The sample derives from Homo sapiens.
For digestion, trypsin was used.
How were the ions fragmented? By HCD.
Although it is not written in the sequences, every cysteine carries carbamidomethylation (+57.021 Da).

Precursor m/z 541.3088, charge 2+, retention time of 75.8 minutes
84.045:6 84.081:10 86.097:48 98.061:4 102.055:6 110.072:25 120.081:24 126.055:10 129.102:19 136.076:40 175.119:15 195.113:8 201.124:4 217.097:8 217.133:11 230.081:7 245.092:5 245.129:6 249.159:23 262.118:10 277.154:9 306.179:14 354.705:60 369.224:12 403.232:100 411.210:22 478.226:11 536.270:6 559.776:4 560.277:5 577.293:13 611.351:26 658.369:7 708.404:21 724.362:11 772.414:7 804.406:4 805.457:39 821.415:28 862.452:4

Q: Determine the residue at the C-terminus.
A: Arginine, R.

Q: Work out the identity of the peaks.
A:
m/z 175.119: y1 +R
m/z 611.351: y5
m/z 306.179: y5++
m/z 708.404: y6 +P
m/z 354.705: y6++
m/z 805.457: y7 +P
m/z 403.232: y7++
m/z 277.154: b2 +IY
m/z 249.159: a2
m/z 195.113: internal PP
m/z 84.045: imm(E-H2O)
m/z 86.097: imm(L/I)
m/z 102.055: imm(E)
m/z 136.076: imm(Y)

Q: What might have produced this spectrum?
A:
1) IYPPPELPR (prob. 0.95)

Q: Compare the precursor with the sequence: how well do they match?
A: +5.8 ppm, based on a calculated m/z of 541.3057.

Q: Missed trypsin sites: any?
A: There are none.

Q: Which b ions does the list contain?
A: b2.

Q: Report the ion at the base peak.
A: m/z 403.232 is due to y7++, that is, the last 7 residues (PPPELPR), charge 2+.